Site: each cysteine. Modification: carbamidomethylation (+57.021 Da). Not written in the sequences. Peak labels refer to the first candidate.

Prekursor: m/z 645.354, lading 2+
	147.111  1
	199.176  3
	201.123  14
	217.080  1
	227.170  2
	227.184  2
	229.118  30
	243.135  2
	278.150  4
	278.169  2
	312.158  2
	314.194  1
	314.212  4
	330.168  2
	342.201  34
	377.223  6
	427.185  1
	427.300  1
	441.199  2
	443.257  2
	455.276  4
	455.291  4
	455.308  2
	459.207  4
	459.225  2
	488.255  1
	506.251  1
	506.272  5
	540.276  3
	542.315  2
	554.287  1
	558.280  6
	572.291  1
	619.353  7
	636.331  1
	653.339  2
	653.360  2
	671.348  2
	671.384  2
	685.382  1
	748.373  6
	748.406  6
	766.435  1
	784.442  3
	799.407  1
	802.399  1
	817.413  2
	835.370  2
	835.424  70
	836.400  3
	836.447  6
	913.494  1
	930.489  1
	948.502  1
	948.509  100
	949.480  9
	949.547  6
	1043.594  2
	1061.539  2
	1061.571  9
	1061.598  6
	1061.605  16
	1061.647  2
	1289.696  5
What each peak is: 147.111 y1; 278.150 y2; 377.223 y3; 506.272 y4; 619.353 y5; 748.406 y6; 835.424 y7; 948.509 y8; 1061.598 y9; 229.118 b2; 342.201 b3; 455.291 b4; 542.315 b5; 671.348 b6; 784.442 b7; 913.494 b8; 488.255 y4-H2O; 817.413 y7-H2O; 930.489 y8-H2O; 1043.594 y9-H2O; 653.360 b6-H2O; 766.435 b7-H2O; 201.123 a2; 314.212 a3; 1289.696 p; 217.080 int SE; 243.135 int EI; 312.158 int ISE-H2O; 330.168 int ISE; 459.207 int SEIE
Peptide: DLIISEIEVMK (0.99)
Modified residues: none | Share of listed intensity explained: 75% | Bond coverage: 9 of 10 | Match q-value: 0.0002 | Protein: non-specific serine/threonine protein kinase (D915_006992, A0A4E0R5J1) | Location: 245-255 | Species: Fasciola hepatica | Measured neutral mass: 1288.693 Da | Order not shown by the fragments: D1-L2

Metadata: The sample under study is from Fasciola hepatica. Conditions of this sample: material: extracellular vesicles from excretory-secretory products; time: adult stage, 5 h culture; extract: gravity flow dialysis isolation. Digestion protease: trypsin.